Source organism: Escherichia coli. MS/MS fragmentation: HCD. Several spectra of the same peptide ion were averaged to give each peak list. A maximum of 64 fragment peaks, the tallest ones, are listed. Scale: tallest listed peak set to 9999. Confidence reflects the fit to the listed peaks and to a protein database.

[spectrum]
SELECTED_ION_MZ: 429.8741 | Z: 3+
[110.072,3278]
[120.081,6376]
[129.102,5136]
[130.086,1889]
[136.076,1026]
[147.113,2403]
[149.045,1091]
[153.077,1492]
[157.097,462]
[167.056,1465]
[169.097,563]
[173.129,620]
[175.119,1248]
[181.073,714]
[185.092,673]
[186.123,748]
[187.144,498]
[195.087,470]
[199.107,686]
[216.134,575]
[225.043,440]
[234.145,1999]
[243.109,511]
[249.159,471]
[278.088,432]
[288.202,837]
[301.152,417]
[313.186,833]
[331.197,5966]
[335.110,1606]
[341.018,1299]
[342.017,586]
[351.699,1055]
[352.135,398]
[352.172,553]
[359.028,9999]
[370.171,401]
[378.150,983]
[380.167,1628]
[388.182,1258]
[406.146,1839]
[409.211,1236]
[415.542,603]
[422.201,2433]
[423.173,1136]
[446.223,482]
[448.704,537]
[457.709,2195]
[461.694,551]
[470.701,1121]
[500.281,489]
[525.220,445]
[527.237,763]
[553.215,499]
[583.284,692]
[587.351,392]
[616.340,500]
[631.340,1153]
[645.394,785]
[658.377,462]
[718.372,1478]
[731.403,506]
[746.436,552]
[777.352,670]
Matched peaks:
147.113  y1
234.145  y2
331.197  y3
446.223  y4
631.340  y6
718.372  y7
181.073  b1
352.135  b4
423.173  b5
129.102  y1-H2O
130.086  y1-NH3
216.134  y2-H2O
313.186  y3-H2O
157.097  y3-H2O^2+
470.701  b10-NH3^2+
153.077  a1
243.109  int GGGA
301.152  int GKD
388.182  int SGKD
110.072  imm(H)
120.081  imm(F)
First choice: (carb)-HGGGAFSGKDPSK 99%
Mods: carbamylation on the N-terminus
Elemental formula: C54H82N18O19
Organism: Escherichia coli